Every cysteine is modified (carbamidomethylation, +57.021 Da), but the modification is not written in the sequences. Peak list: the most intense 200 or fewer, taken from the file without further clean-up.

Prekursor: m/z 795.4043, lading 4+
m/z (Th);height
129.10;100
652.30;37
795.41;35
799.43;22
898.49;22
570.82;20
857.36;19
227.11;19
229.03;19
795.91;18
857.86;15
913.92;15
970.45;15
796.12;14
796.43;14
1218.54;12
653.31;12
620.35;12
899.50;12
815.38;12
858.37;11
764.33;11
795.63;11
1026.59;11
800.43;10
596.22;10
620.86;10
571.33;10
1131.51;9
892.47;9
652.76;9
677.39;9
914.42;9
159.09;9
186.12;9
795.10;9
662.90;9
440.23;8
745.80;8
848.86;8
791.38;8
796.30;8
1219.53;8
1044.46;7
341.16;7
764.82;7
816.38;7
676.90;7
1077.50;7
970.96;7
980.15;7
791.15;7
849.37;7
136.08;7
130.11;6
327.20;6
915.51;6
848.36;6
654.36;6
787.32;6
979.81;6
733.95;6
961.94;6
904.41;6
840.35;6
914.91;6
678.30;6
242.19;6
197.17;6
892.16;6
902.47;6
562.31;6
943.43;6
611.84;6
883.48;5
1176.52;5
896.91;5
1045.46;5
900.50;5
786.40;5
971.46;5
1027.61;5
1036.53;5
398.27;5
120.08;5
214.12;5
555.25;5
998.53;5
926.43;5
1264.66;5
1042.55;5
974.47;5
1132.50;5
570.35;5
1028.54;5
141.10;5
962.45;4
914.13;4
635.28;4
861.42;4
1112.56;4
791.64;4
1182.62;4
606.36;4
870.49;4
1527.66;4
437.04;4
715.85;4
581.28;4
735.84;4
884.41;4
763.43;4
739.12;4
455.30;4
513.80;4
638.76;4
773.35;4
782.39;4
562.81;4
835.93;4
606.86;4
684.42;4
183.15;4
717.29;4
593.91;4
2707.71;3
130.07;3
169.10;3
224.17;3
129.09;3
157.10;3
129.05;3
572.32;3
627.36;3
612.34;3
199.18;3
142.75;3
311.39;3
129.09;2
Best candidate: KLGVTANDVKNVIIWGN[+0.9840]HSSTQYPDVNHA (prob. 0.95)
Elemental formula: C140H216N40O45 | Intensity explained: 60% | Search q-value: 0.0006 | Species: Homo sapiens
Fragment assignments: GV-CO internal 129.10, GV-CO internal 13C 130.11, immonium Y 136.08, b3-H2O++ 141.10, GV internal 157.10, immonium W 159.09, NV-CO internal 186.12, NV internal 214.12, b2-H2O 224.17, y2 227.11, b2 242.19, NVI internal 327.20, y3 341.16, b4 398.27, y4 440.23, KNVI internal 455.30, b10++ 513.80, y5 555.25, b11-NH3++ 562.31, b11-NH3++ 13C 562.81, b11++ 570.82, b11++ 13C 571.33, b12-NH3++ 611.84, b12++ 620.35, b12++ 13C 620.86, y6-NH3 635.28, y6 652.30, y6 13C 653.31, b18+++ 654.36, b13++ 676.90, b13++ 13C 677.39, y12++ 678.30, y14++ 764.33, parent-NH3++++ 791.15, b8 799.43, b8 13C 800.43, y7 815.38, y7 13C 816.38, y15-H2O++ 848.36, y15-NH3++ 848.86, y15-NH3++ 13C 849.37, y15++ 857.36, y15++ 13C 857.86, b9 898.49, b9 13C 899.50, b9 13C2 900.50, y16++ 913.92, y16++ 13C 914.42, y16++ 13C2 914.91, y8 943.43, y17-NH3++ 961.94, y17-NH3++ 13C 962.45, y17++ 970.45, y17++ 13C 970.96, y17++ 13C2 971.46, y27+++ 979.81, y27+++ 13C 980.15, b10 1026.59, b10 13C 1027.61, y9 1044.46, y9 13C 1045.46, y10 1131.51, b22++ 1182.62, y11 1218.54, y11 13C 1219.53, y14 1527.66

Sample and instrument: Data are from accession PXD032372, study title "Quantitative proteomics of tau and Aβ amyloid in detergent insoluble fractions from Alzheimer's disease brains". Sample organism: Homo sapiens. Sample conditions: material: frontal cortex; clinical group: Alzheimer's disease. Proteins were proteolysed with Lys-N. The mass spectrometer used was Orbitrap Eclipse, with HCD as the fragmentation method.